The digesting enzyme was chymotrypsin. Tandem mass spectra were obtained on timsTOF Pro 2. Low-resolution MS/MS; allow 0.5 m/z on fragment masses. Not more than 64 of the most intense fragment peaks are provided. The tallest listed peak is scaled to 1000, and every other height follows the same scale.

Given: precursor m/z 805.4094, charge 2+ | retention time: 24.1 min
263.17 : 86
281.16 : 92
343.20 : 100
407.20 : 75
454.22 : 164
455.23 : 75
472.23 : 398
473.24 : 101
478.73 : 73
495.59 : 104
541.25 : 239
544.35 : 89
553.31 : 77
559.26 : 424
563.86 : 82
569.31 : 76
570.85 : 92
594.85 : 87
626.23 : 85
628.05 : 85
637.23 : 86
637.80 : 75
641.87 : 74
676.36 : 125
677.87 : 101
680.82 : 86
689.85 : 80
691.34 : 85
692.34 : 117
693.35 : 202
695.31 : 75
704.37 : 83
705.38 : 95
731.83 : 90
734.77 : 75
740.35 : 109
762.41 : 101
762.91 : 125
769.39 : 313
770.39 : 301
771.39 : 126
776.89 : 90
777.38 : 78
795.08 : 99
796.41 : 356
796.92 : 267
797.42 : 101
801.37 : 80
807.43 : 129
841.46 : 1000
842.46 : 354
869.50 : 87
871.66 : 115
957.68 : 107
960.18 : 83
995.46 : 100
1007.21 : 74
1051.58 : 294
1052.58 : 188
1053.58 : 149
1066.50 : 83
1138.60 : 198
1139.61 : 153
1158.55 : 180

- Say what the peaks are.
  [(544.35, "y(5)"), (841.46, "y(8) +PEA"), (1051.58, "y(10) +PL"), (1138.60, "y(11) +S"), (677.87, "y(13)(2+) +SE"), (343.20, "b(4)"), (472.23, "b(5) +E"), (559.26, "b(6) +S"), (769.39, "b(8) +PL"), (995.46, "b(10) +PE"), (1066.50, "b(11) +A"), (454.22, "b(5)-H2O"), (541.25, "b(6)-H2O"), (796.41, "parent-H2O(2+)"), (473.24, "b(5) M+1"), (842.46, "y(8) M+1"), (1052.58, "y(10) M+1"), (1139.61, "y(11) M+1")]

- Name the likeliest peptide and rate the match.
  #1 SPASESPLPEAQRAGL: 99%

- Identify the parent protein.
  Cone-rod homeobox protein (CRX, O43186), residues 164 to 179.

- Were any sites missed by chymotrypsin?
  Zero.

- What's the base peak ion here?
  m/z 841.46 corresponds to y(8), i.e. the last 8 residues (PEAQRAGL), charge 1+.